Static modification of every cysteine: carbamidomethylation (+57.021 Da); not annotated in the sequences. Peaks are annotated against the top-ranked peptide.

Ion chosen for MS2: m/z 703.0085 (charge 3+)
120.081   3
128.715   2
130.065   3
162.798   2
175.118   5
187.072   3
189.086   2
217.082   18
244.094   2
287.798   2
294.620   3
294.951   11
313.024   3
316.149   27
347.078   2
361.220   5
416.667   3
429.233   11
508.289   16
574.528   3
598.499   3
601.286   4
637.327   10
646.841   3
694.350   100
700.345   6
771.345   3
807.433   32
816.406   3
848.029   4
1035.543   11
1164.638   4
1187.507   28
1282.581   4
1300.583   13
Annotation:
ion	m/z
y1 +R	175.118
y3 +SV	361.220
y4 +F	508.289
y5 +E	637.327
y6 +G	694.350
y7 +L	807.433
y9 +DL	1035.543
b2 +SE	217.082
b3 +V	316.149
b4 +I	429.233
b6 +GD	601.286
b7 +V	700.345
b12	1187.507
b13 +L	1300.583
b13-18	1282.581
a2	189.086
int(EG)	187.072
int(GAD)	244.094
imm F	120.081
Proposed peptide: SEVIGDVDEGADLLGEFSVR
Conf.: very strong, 99%
Modifications: none; Error: -3.8 ppm; Matched intensity: 85%; Order not fixed by the main ion series: S1-E2, G5-D6, D8-A11, S18-V19

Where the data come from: The sample was obtained from Homo sapiens. For these spectra the fragmentation method was HCD.